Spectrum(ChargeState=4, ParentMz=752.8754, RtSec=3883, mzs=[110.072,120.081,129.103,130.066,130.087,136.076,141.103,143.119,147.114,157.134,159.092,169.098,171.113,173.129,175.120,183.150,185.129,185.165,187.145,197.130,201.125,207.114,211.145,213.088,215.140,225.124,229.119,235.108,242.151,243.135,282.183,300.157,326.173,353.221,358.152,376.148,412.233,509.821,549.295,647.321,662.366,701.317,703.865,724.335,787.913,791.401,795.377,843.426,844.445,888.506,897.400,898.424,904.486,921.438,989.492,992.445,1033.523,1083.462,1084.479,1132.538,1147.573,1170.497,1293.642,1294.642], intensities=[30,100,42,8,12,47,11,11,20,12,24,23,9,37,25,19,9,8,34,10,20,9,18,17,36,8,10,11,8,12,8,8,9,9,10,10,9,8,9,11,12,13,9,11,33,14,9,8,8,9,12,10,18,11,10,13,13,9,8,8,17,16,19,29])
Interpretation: SLPDLPYDYGALEPAISGDIMQLHHQK
Estimated confidence: good
Mods: none
Monoisotopic mass: 3007.4750 Da
Error: -0.8 ppm
Matched intensity: 36%
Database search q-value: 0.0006
Observed mass: 3007.472 Da
Residues whose order the peaks leave open: S1-L2, P3-E13, P14-A15, S17-L23, H25-Q26
Peak assignments: [(110.072, "immonium H"), (129.103, "y1-H2O+"), (130.087, "y1-NH3+"), (136.076, "immonium Y"), (147.114, "y1+"), (173.129, "a2+"), (201.125, "b2+"), (242.151, "GAL internal"), (282.183, "PAI internal"), (326.173, "LPD internal"), (412.233, "y3+"), (549.295, "y4+"), (647.321, "y11++"), (701.317, "PDLPYD internal"), (703.865, "y12++"), (787.913, "y14++"), (843.426, "y15-H2O++"), (1293.642, "y11+"), (1294.642, "y11+ M+1")]

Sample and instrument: Protease: trypsin. Which fragmentation method? HCD.